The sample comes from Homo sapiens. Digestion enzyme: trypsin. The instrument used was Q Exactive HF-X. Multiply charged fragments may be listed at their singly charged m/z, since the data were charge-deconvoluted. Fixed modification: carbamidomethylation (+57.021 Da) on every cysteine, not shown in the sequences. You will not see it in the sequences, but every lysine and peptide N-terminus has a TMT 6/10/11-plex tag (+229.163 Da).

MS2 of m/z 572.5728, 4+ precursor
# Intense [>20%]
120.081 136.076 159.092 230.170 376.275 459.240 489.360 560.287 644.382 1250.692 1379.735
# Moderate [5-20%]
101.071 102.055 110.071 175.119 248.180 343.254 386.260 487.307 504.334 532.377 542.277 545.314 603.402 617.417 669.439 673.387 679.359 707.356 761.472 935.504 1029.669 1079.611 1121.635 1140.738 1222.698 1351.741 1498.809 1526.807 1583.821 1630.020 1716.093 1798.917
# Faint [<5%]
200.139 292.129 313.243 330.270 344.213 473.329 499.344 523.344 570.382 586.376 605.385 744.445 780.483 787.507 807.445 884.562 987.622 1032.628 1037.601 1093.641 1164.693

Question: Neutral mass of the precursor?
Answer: 2286.262 Da, where the mass equals 4 times (m/z − 1.00728).

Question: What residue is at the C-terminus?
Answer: Lysine (K)

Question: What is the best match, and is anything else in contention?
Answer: {"NDTFWKEFGTNIK": "99%"}

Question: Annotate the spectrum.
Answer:
mz,ion
102.055,immonium E
120.081,immonium F
159.092,immonium W
230.170,tag ion
344.213,b(1)
376.275,y(1)
459.240,b(2)
487.307,int(KE)
489.360,y(2)
542.277,b(3)-H2O
560.287,b(3)
586.376,y(3)-NH3
603.402,y(3)
673.387,int(WKE)
679.359,a(4)
707.356,b(4)
744.445,y(5)-NH3
761.472,y(5)
1222.698,a(6)
1250.692,b(6)
1351.741,a(7)
1379.735,b(7)
1498.809,a(8)
1526.807,b(8)
1583.821,b(9)
1798.917,b(11)

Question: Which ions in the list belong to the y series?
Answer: y1, y2, y3 and y5.

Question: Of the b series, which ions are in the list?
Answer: b1, b2, b3, b4, b6, b7, b8, b9 and b11.